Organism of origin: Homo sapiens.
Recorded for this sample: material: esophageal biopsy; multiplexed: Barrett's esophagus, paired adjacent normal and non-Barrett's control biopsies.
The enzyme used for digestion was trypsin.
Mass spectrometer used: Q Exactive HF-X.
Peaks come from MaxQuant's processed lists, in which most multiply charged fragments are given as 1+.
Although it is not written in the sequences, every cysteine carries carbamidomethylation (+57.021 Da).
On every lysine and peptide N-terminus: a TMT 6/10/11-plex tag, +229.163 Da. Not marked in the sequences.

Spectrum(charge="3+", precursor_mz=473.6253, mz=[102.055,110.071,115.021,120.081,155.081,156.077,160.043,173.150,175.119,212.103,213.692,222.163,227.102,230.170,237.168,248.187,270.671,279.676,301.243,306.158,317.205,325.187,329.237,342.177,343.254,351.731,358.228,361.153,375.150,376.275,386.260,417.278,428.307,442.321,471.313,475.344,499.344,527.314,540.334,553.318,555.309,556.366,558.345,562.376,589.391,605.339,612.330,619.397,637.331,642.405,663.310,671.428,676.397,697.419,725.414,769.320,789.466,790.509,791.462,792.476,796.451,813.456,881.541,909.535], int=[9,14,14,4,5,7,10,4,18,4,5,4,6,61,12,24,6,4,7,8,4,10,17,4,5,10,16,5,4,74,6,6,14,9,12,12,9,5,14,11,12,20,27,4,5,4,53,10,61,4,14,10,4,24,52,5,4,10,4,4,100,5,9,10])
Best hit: QISLEGSVK - confident
Chemical formula: C57[13C]8H113N13[15N]2O19
Intensity explained: 27%
Protein: Caveolae-associated protein 2 (CAVIN2, O95810)
Species: Homo sapiens
Order taken from the database: none
Marked peaks: y1 = 376.275; y2 = 475.344; y3 = 562.376; y4 = 619.397; b1 = 358.228; b2 = 471.313; b3 = 558.345; b4 = 671.428; b3-H2O = 540.334; Imm-E = 102.055; cleaved tag = 230.170